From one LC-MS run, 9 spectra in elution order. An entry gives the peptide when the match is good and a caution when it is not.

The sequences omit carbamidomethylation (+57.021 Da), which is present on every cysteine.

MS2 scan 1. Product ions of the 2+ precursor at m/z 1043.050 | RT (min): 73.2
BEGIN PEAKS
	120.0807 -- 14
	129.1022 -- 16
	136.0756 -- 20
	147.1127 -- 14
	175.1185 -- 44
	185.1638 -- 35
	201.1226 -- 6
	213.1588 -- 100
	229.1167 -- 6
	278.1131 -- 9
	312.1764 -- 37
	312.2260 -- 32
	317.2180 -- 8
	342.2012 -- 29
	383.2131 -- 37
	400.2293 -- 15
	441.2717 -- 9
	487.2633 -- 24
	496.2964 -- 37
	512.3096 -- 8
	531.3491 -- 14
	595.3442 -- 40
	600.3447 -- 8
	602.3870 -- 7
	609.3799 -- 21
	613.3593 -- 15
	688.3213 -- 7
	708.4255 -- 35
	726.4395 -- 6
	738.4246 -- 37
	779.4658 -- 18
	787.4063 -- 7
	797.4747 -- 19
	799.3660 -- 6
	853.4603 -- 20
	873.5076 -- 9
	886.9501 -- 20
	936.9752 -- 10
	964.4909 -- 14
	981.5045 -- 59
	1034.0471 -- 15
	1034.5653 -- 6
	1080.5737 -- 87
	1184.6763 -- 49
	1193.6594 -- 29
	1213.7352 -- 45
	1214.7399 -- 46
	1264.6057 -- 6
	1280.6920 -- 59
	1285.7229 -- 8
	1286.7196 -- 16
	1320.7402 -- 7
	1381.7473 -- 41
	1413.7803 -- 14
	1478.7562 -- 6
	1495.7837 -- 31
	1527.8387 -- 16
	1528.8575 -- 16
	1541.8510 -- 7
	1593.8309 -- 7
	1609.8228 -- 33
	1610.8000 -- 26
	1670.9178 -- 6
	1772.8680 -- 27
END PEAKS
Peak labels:
175.1185  y1
312.1764  y2
383.2131  y3
496.2964  y4
609.3799  y5
738.4246  y6
981.5045  y8
1080.5737  y9
1193.6594  y10
1280.6920  y11
1381.7473  y12
1495.7837  y13
1609.8228  y14
886.9501  y15++
213.1588  b2
312.2260  b3
1478.7562  y13-NH3
185.1638  a2
1034.0471  prec-NH3++
201.1226  int SI
278.1131  int YN
136.0756  Imm-Y
Ranked matches: {"VLVYNNTSIVQDEILAHR as its M+1 isotope": "leaning", "VLVYN(deam)NTSIVQDEILAHR": "doubtful"}

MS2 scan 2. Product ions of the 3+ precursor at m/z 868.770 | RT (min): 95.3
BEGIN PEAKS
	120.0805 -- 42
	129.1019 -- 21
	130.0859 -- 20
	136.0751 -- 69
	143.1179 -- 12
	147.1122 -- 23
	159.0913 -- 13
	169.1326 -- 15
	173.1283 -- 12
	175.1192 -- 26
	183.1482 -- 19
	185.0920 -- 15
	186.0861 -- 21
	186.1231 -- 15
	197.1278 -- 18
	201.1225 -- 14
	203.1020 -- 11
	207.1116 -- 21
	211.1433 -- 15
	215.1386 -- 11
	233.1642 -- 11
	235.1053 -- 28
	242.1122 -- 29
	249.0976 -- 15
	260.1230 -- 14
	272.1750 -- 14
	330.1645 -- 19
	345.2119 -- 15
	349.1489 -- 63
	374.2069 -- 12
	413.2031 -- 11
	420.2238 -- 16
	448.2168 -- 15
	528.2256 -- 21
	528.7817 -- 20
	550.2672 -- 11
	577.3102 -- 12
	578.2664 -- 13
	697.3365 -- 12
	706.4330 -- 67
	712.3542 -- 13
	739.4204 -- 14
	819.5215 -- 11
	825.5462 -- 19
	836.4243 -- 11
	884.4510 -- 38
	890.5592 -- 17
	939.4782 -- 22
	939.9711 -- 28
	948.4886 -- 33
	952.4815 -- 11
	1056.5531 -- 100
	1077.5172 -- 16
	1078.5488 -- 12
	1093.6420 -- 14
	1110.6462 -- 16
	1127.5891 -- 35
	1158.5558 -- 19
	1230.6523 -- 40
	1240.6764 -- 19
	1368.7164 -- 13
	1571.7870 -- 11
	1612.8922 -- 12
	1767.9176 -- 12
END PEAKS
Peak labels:
175.1192  y1
739.4204  y6
1056.5531  y9
528.7817  y9++
1127.5891  y10
1240.6764  y11
1571.7870  y14
1767.9176  y16
884.4510  y16++
948.4886  y17++
1078.5488  y19++
235.1053  b2
349.1489  b3
448.2168  b4
836.4243  b7
939.4782  y17-H2O++
939.9711  y17-NH3++
578.2664  b5-NH3
207.1116  a2
420.2238  a4
169.1326  int PV-CO
173.1283  int VT-CO
186.0861  int AN
197.1278  int PV
201.1225  int VT
413.2031  int PVTD
528.2256  int PVTDD
120.0805  Imm-F
136.0751  Imm-Y
Ranked matches: {"YANVFLQPVTDDIAPGYHSIVQR as its M+1 isotope": "fairly confident"}
Modified residues: none
Chemical formula: C119H179N31O35
Theoretical neutral mass: 2602.3180 Da
Order taken from the database: Y1-A2, F5-L6, P8-V9, T10-D12, P15-Y17, H18-Q22

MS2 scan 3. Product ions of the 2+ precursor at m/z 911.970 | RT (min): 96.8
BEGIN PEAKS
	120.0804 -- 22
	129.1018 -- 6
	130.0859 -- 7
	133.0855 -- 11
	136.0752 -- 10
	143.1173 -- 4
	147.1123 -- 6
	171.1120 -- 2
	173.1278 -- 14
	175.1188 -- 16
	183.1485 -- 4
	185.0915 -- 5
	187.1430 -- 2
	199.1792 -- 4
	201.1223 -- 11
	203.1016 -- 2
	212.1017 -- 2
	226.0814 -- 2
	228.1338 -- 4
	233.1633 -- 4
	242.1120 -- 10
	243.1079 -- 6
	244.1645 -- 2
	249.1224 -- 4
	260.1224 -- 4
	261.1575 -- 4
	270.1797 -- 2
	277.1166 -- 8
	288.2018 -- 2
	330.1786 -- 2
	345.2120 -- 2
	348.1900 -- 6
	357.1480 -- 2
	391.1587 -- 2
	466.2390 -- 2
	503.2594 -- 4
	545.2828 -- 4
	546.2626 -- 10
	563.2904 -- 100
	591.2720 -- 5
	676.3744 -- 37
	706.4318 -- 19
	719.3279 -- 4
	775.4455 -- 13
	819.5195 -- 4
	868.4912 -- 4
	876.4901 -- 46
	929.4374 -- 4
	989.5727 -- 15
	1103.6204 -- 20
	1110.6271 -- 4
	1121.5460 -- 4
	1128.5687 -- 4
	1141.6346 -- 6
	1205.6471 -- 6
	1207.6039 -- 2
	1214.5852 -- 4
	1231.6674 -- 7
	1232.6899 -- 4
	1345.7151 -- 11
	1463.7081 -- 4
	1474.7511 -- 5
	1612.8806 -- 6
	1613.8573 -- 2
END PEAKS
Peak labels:
175.1188  y1
466.2390  y4
563.2904  y5
676.3744  y6
775.4455  y7
876.4901  y8
989.5727  y9
1103.6204  y10
1231.6674  y11
1345.7151  y12
1474.7511  y13
201.1223  b2
348.1900  b3
591.2720  b5
719.3279  b6
545.2828  y5-H2O
546.2626  y5-NH3
330.1786  b3-H2O
929.4374  b8-NH3
1128.5687  b10-H2O
173.1278  a2
185.0915  int PS
228.1338  int NI
233.1633  int LF-CO
242.1120  int PSG
243.1079  int NQ
249.1224  int FE-CO
261.1575  int LF
277.1166  int FE
357.1480  int NQN
391.1587  int FEN
120.0804  Imm-F
Ranked matches: {"SLFENQNITVIPSGFR as its M+1 isotope": "fairly confident"}
Modified residues: none
Chemical formula: C82H128N22O25
Theoretical neutral mass: 1820.9421 Da
Order taken from the database: S1-L2, S13-F15

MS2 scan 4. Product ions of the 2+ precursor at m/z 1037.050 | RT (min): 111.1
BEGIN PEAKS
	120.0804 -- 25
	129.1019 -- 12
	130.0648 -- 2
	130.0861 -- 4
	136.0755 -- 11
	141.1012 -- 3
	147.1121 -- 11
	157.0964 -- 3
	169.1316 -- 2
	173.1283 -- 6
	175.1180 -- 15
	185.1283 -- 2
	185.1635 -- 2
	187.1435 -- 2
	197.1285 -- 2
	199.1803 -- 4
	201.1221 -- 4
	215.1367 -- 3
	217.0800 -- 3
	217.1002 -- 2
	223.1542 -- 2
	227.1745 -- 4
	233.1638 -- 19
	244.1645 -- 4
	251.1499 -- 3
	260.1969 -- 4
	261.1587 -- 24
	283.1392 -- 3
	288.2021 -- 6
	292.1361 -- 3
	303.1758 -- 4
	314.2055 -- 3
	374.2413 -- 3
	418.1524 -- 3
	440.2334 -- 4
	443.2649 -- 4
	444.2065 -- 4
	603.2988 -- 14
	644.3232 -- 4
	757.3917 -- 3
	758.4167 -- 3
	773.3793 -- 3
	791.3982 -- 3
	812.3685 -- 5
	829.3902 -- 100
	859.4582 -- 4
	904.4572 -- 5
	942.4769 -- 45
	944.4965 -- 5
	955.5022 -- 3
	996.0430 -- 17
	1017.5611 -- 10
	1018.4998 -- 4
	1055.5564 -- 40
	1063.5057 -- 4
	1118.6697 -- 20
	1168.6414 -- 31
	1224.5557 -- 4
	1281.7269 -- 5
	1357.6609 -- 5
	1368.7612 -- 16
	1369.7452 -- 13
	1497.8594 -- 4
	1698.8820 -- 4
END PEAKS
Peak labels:
175.1180  y1
303.1758  y2
440.2334  y3
603.2988  y4
829.3902  y6
942.4769  y7
1055.5564  y8
1168.6414  y9
1281.7269  y10
1368.7612  y11
1698.8820  y14
261.1587  b2
374.2413  b3
791.3982  b7
1017.5611  b9
812.3685  y6-NH3
443.2649  b4-H2O
773.3793  b7-H2O
233.1638  a2
173.1283  int LS-CO
199.1803  int LL-CO
201.1221  int LS
227.1745  int LL
314.2055  int LLS
418.1524  int SDQS
444.2065  int LSDQ
120.0804  Imm-F
136.0755  Imm-Y
Ranked matches: {"FLLSDQSLLLLPEYHQR as its M+1 isotope": "fairly confident"}
Modified residues: none
Chemical formula: C96H150N24O27
Theoretical neutral mass: 2071.1102 Da
Order taken from the database: F1-L2, S4-Q6, P12-E13

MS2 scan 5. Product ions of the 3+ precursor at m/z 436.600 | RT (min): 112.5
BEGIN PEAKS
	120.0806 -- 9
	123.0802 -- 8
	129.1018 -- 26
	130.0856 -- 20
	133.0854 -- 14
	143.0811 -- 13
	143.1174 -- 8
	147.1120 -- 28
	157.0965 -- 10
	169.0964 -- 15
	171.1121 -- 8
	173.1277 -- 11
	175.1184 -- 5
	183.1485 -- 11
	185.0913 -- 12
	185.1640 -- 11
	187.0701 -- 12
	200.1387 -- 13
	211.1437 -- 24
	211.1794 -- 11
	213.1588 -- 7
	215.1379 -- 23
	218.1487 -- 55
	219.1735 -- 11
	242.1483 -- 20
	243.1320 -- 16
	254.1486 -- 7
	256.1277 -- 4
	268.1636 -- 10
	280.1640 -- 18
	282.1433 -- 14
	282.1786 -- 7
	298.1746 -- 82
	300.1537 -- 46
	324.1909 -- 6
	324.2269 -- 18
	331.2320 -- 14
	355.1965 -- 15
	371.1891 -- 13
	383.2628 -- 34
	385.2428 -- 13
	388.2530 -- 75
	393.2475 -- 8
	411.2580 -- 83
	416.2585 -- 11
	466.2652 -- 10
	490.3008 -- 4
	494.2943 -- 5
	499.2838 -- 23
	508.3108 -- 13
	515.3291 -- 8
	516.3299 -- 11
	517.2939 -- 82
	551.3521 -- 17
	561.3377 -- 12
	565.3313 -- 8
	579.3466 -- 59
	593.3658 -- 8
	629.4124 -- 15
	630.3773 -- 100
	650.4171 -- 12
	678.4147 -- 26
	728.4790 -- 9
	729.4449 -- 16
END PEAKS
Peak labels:
147.1120  y1
218.1487  y2
331.2320  y3
388.2530  y4
517.2939  y5
630.3773  y6
729.4449  y7
185.0913  b2
298.1746  b3
411.2580  b4
508.3108  b5
579.3466  b6
678.4147  b7
129.1018  y1-H2O
130.0856  y1-NH3
200.1387  y2-H2O
499.2838  y5-H2O
280.1640  b3-H2O
393.2475  b4-H2O
490.3008  b5-H2O
561.3377  b6-H2O
157.0965  a2
383.2628  a4
551.3521  a6
650.4171  a7
143.1174  int AV-CO
169.0964  int PA
171.1121  int AV
183.1485  int PL-CO
185.1640  int VL-CO
187.0701  int EG
211.1437  int PL
213.1588  int VL
215.1379  int LE-CO
242.1483  int GLA
243.1320  int LE
268.1636  int PAV
282.1433  int LEG-H2O
282.1786  int LPA
300.1537  int LEG
324.2269  int PLL
371.1891  int EGLA
Ranked matches: {"SPLLPAVLEGLAK": "confident"}
Modified residues: none
Chemical formula: C61H106N14O17
Theoretical neutral mass: 1306.7860 Da
Order taken from the database: S1-P2

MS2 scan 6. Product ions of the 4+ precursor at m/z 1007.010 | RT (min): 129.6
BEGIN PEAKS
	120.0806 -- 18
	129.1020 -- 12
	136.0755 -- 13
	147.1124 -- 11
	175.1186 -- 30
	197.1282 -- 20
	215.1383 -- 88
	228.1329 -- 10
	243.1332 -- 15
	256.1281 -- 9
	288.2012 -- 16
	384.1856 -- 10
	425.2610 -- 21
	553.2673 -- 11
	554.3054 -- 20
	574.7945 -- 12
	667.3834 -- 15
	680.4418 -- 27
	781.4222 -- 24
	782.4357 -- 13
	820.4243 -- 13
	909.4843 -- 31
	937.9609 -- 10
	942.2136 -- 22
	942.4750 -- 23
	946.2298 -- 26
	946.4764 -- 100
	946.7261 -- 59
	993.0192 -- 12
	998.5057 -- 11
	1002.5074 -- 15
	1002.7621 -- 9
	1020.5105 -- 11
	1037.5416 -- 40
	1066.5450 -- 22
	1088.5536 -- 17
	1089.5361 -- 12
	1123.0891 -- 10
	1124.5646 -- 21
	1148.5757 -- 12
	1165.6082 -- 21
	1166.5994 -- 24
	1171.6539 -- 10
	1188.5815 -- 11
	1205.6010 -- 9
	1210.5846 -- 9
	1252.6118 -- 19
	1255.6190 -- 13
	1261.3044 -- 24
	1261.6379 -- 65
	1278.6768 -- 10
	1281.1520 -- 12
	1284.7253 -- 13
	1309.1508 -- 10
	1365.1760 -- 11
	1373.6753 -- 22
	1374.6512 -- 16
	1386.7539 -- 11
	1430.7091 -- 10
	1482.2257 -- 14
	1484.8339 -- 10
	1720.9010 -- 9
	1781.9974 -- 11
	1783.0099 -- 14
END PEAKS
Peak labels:
175.1186  y1
288.2012  y2
425.2610  y3
554.3054  y4
667.3834  y5
781.4222  y6
909.4843  y7
1037.5416  y8
1165.6082  y9
1278.6768  y10
993.0192  y16++
1066.5450  y17++
1123.0891  y18++
1166.5994  y19++
1281.1520  y21++
1482.2257  y25++
1205.6010  y31+++
1261.6379  y33+++
243.1332  b2
1089.5361  b20++
1430.7091  b26++
1020.5105  y8-NH3
1148.5757  y9-NH3
574.7945  y9-NH3++
946.4764  b9-NH3
1365.1760  b25-H2O++
215.1383  a2
1002.5074  prec-H2O++++
1002.7621  prec-NH3++++
228.1329  int NL
256.1281  int PAS
384.1856  int PASQ
120.0806  Imm-F
Ranked matches: {"EIPASQLSHVSESVNN(deam)SIFHQIAEQLQQQNLEHLR": "tentative", "EIPASQLSHVSESVN(deam)NSIFHQIAEQLQQQNLEHLR": "doubtful", "EIPASQLSHVSESVNNSIFHQIAEQLQQQNLEHLR as its M+1 isotope": "doubtful"}

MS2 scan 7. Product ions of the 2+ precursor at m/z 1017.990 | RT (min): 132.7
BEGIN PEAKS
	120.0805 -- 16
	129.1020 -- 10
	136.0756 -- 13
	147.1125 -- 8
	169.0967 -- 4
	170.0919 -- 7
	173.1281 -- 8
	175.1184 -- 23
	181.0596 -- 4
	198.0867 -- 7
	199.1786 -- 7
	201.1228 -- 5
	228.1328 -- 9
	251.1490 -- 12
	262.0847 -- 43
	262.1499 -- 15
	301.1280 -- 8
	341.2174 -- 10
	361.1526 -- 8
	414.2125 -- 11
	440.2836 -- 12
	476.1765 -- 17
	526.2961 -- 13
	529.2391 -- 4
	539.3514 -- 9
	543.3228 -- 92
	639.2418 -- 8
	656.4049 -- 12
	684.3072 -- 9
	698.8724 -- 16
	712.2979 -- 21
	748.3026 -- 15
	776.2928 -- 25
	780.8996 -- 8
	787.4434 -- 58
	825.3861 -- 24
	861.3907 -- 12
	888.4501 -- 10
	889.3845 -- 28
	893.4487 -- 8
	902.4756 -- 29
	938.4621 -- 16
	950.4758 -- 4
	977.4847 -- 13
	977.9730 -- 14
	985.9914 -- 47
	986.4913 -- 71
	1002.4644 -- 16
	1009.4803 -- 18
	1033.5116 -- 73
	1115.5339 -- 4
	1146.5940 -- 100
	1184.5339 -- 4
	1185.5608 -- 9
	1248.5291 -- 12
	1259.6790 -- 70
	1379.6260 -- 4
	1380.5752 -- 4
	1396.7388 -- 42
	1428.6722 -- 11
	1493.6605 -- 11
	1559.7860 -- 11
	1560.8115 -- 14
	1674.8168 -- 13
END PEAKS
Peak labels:
175.1184  y1
262.1499  y2
543.3228  y5
656.4049  y6
787.4434  y7
902.4756  y8
1033.5116  y9
1146.5940  y10
1259.6790  y11
1396.7388  y12
698.8724  y12++
1559.7860  y13
1674.8168  y14
262.0847  b2
361.1526  b3
476.1765  b4
639.2418  b5
776.2928  b6
889.3845  b7
1002.4644  b8
1248.5291  b10
526.2961  y5-NH3
198.0867  b2-CH4SO
712.2979  b6-CH4SO
825.3861  b7-CH4SO
938.4621  b8-CH4SO
1184.5339  b10-CH4SO
748.3026  a6
861.3907  a7
985.9914  prec-CH4SO++
1009.4803  prec-NH3++
169.0967  int PA
173.1281  int IS-CO
201.1228  int IS
251.1490  int HL
301.1280  int YH
414.2125  int YHL
529.2391  int DYHL
136.0756  Imm-Y
986.4913  prec-CH4SO++ 13C
Ranked matches: {"NM(ox)VDYHLIMDMIPAISR": "confident"}
Modified residues: oxidation on M2
Chemical formula: C88H143N23O26S3
Theoretical neutral mass: 2033.9737 Da
Order taken from the database: N1-M2, P13-I15

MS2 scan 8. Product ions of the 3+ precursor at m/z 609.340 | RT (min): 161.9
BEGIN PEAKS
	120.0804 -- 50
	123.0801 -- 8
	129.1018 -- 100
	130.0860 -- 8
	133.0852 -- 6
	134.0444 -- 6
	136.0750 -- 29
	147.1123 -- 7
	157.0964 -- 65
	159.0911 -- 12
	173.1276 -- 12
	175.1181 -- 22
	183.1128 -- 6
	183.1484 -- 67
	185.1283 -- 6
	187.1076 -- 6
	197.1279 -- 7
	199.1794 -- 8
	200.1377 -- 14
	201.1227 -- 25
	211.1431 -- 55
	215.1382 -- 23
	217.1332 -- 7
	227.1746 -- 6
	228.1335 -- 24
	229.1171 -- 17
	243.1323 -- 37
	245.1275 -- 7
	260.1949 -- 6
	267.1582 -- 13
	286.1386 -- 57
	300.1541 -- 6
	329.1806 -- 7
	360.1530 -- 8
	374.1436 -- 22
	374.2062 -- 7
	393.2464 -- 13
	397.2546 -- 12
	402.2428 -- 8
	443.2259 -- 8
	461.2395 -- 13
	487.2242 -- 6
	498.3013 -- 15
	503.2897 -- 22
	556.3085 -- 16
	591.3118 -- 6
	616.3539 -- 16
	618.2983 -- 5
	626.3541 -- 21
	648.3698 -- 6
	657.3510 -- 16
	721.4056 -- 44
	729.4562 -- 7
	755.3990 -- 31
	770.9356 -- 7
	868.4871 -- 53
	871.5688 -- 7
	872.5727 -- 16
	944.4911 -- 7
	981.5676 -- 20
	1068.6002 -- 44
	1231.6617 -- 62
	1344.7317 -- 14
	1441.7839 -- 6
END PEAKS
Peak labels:
147.1123  y1
260.1949  y2
397.2546  y3
498.3013  y4
626.3541  y5
755.3990  y6
868.4871  y7
981.5676  y8
1068.6002  y9
1231.6617  y10
1344.7317  y11
1441.7839  y12
721.4056  y12++
770.9356  y13++
157.0964  b1
286.1386  b2
130.0860  y1-NH3
129.1018  a1
173.1276  int SL-CO
183.1128  int SL-H2O
183.1484  int PL-CO
197.1279  int VP
199.1794  int LL-CO
201.1227  int SL
211.1431  int PL
215.1382  int LE-CO
227.1746  int LL
229.1171  int EV
243.1323  int LE
374.2062  int PLY
461.2395  int PLYS
136.0750  Imm-Y
Ranked matches: {"(carb)-IEVPLYSLLEQTHLK": "confident"}
Modified residues: carbamylation on the N-terminus
Chemical formula: C84H136N20O25
Theoretical neutral mass: 1824.9986 Da
Order taken from the database: none

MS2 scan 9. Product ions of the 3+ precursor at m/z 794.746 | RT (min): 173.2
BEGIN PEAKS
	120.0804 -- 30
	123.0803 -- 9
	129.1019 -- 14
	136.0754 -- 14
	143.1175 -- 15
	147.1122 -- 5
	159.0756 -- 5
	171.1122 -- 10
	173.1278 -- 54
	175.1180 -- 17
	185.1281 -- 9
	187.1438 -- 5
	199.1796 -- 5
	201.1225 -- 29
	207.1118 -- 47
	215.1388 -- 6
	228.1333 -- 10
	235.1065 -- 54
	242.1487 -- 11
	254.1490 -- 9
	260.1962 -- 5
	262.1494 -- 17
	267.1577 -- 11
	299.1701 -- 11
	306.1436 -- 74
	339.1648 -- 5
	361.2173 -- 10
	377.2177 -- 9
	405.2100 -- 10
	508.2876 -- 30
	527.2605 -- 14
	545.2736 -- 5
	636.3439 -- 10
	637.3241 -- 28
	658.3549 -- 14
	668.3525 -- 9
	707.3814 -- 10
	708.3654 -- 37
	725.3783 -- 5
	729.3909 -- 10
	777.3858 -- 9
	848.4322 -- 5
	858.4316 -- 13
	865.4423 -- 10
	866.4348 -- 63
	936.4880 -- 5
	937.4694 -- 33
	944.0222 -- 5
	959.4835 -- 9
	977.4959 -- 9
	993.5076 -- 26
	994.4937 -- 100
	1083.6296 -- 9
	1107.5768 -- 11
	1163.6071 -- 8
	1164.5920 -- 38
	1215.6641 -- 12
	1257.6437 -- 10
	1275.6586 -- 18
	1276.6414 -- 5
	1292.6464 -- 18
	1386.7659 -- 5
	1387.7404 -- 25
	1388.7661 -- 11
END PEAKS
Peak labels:
175.1180  y1
262.1494  y2
361.2173  y3
508.2876  y4
637.3241  y5
708.3654  y6
866.4348  y8
937.4694  y9
994.4937  y10
1107.5768  y11
1164.5920  y12
1292.6464  y13
235.1065  b2
306.1436  b3
405.2100  b4
977.4959  b10
1275.6586  b13
777.3858  y7-H2O
848.4322  y8-H2O
1387.7404  y14-H2O
545.2736  b6-H2O
658.3549  b7-H2O
729.3909  b8-H2O
858.4316  b9-H2O
959.4835  b10-H2O
1257.6437  b13-H2O
207.1118  a2
377.2177  a4
143.1175  int AV-CO
159.0756  int GT
171.1122  int AV
185.1281  int LA
187.1438  int TL-CO
215.1388  int TL
228.1333  int AVG
242.1487  int IQ
299.1701  int IQG
120.0804  Imm-F
Ranked matches: {"SFAVGTLAETIQGLGAASAQ(deam)FVSR": "confident"}
Modified residues: deamidation on Q20
Chemical formula: C105H168N28O35
Theoretical neutral mass: 2381.2227 Da
Order taken from the database: S1-F2, G5-T10, A17-S18

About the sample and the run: The material is from Homo sapiens. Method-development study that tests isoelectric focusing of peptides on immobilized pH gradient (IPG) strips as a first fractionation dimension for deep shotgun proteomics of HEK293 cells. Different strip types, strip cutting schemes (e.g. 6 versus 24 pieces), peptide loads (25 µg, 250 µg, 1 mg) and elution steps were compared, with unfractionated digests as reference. Recorded for this sample: run type: fraction series; strain: HEK293; material: cells; dose: 1 mg peptide; fraction: 03. Protease used: trypsin. MS/MS fragmentation: HCD.